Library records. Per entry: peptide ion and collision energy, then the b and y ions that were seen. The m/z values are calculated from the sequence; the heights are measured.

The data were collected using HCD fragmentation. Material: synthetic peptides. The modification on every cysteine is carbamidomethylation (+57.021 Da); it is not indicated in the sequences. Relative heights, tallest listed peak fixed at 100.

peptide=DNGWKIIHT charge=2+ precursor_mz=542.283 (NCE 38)
120.066	16	y1
230.077	51	b2
257.124	100	y2
287.099	45	b3
306.197	2	y5^2
370.208	25	y3
399.237	2	y6^2
427.748	10	y7^2
473.178	20	b4
482.754	4	b8^2
483.293	20	y4
484.769	6	y8^2
601.273	8	b5
611.388	29	y5
714.357	40	b6
797.467	4	y6
827.441	18	b7
854.488	8	y7

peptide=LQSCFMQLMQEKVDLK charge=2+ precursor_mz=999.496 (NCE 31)
147.113	62	y1
242.150	100	b2
260.197	89	y2
329.182	25	b3
375.224	59	y3
474.292	51	y4
602.387	43	y5
731.430	32	y6
755.394	18	y12^2
767.321	25	b6
835.409	16	y13^2
859.488	31	y7
878.925	47	y14^2
926.444	17	b15^2
1008.464	20	b8
1103.613	75	y9
1231.672	44	y10
1362.712	46	y11
1509.780	40	y12
1669.811	20	y13
1738.796	22	b14
1756.843	66	y14

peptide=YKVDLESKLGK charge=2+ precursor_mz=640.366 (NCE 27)
147.113	16	y1
204.134	6	y2
292.166	43	b2
317.218	7	y3
391.234	20	b3
506.261	11	b4
532.345	10	y5
558.835	29	y10^2
661.388	11	y6
889.499	54	y8
988.567	100	y9
1076.599	9	b9

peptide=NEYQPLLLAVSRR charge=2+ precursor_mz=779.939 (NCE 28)
175.119	44	y1
244.093	41	b2
407.156	41	b3
418.252	5	y3
512.835	35	y9^2
517.320	5	y4
535.215	14	b4
576.864	16	y10^2
588.358	8	y5
632.267	4	b5
658.396	100	y11^2
701.442	9	y6
722.917	9	y12^2
745.352	6	b6
814.526	7	y7
858.436	4	b7
971.520	3	b8
1024.663	48	y9
1152.721	7	y10
1315.784	3	y11
1384.758	15	b12

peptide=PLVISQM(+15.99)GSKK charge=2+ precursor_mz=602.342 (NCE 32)
147.113	35	y1
211.144	100	b2
310.213	44	b3
419.261	4	y4
423.297	5	b4
497.273	19	y9^2
566.297	5	y5
781.387	34	y7
894.471	38	y8
993.540	46	y9

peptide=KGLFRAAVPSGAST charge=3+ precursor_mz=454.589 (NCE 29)
120.066	78	y1
186.124	1	b2
207.098	45	y2
299.208	1	b3
372.729	4	b7^2
422.264	34	b8^2
470.790	13	b9^2
514.306	15	b10^2
542.817	86	b11^2
578.335	100	b12^2
621.851	18	b13^2
673.414	1	b6
744.452	7	b7
843.520	46	b8
1084.626	12	b11
1155.663	2	b12

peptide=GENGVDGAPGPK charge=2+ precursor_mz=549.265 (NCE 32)
147.113	1	y1
187.071	21	b2
244.166	7	y2
301.114	5	b3
301.187	4	y3
321.166	1	y7^2
358.136	9	b4
370.701	1	y8^2
398.240	57	y4
456.233	1	y10^2
457.204	2	b5
469.277	5	y5
526.298	34	y6
641.325	100	y7
740.394	18	y8
797.415	28	y9
911.458	16	y10

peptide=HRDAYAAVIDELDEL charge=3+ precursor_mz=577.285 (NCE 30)
132.102	73	y1
261.145	3	y2
322.151	3	b5^2
357.670	11	b6^2
376.171	5	y3
393.188	60	b7^2
409.194	3	b3
442.722	85	b8^2
480.231	5	b4
499.264	28	b9^2
556.778	100	b10^2
621.299	87	b11^2
643.295	5	b5
677.841	11	b12^2
714.332	12	b6
735.355	44	b13^2
785.369	41	b7
799.876	8	b14^2
884.437	64	b8
997.521	21	b9
1112.548	11	b10
1241.591	10	b11

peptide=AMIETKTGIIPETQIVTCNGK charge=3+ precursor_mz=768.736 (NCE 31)
147.113	44	y1
203.085	26	b2
204.134	16	y2
316.169	16	b3
318.177	16	y3
478.208	25	y4
546.259	10	b5
579.255	75	y5
623.808	52	y11^2
674.354	18	b6
678.324	100	y6
736.893	20	y13^2
775.402	13	b7
791.408	57	y7
832.423	31	b8
919.467	25	y8
945.507	43	b9
1020.514	38	y9
1058.591	50	b10
1149.557	17	y10
1246.610	52	y11

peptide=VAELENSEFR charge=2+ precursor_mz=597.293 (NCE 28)
171.113	75	b2
175.119	9	y1
300.155	56	b3
322.187	20	y2
326.656	1	y5^2
391.177	1	y6^2
413.239	11	b4
447.719	9	y7^2
451.230	10	y3
512.241	7	y8^2
538.262	20	y4
542.282	4	b5
547.759	8	y9^2
652.305	62	y5
656.325	1	b6
743.357	1	b7
781.348	100	y6
894.432	86	y7
1023.474	83	y8
1094.511	38	y9

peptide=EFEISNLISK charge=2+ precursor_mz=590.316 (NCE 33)
147.113	7	y1
234.145	38	y2
277.118	20	b2
331.198	1	y6^2
347.229	21	y3
387.740	1	y7^2
406.161	9	b3
460.313	10	y4
519.245	1	b4
525.795	1	y9^2
574.356	14	y5
661.388	100	y6
720.320	1	b6
774.472	45	y7
833.404	1	b7
903.515	34	y8
1050.583	1	y9

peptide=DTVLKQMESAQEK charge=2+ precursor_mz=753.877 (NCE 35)
147.113	65	y1
217.082	100	b2
276.155	43	y2
316.150	97	b3
404.214	27	y3
429.234	31	b4
475.251	33	y4
539.763	41	y9^2
562.283	66	y5
596.306	22	y10^2
645.840	13	y11^2
685.388	23	b6
691.326	37	y6
696.364	9	y12^2
816.428	10	b7
822.366	82	y7
945.471	9	b8
950.425	92	y8
1032.503	6	b9
1078.520	81	y9
1103.540	6	b10
1191.604	40	y10
1231.599	5	b11
1290.672	5	y11